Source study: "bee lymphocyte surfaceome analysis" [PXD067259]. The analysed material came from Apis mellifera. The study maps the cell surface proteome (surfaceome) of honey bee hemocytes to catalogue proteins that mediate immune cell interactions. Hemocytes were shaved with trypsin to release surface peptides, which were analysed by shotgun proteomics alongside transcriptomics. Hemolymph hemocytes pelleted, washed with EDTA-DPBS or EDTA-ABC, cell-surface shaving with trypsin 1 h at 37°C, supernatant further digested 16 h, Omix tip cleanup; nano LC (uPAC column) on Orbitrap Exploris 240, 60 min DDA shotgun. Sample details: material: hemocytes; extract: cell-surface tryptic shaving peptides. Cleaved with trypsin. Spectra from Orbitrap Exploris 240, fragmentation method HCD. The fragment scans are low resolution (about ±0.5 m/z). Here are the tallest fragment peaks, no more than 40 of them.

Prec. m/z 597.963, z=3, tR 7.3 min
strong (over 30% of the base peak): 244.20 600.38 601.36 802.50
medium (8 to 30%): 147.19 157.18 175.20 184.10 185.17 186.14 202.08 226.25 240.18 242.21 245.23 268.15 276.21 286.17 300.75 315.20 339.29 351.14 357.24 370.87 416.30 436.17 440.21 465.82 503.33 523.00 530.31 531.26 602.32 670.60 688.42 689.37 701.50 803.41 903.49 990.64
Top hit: KADGSAASNSTTTPSTAPK
Confidence: confident, 99%
Modified residues: none
Theoretical neutral mass: 1790.8646 Da
Explained intensity: 55%
Backbone bonds with an ion: 10 of 18
Taxon: Apis mellifera
Measured neutral mass: 1790.867 Da
Interpreted peaks:
y(1): 147.19
y(2): 244.20
y(4): 416.30
y(5): 503.33
y(6): 600.38
y(6)++: 300.75
y(7): 701.50
y(8): 802.50
y(9): 903.49
b(6): 530.31
b(8): 688.42
y(2)-H2O: 226.25
b(3) or y(3): 315.20
y(10) or b(11): 990.64
b(6) isotope: 531.26
y(8) isotope: 803.41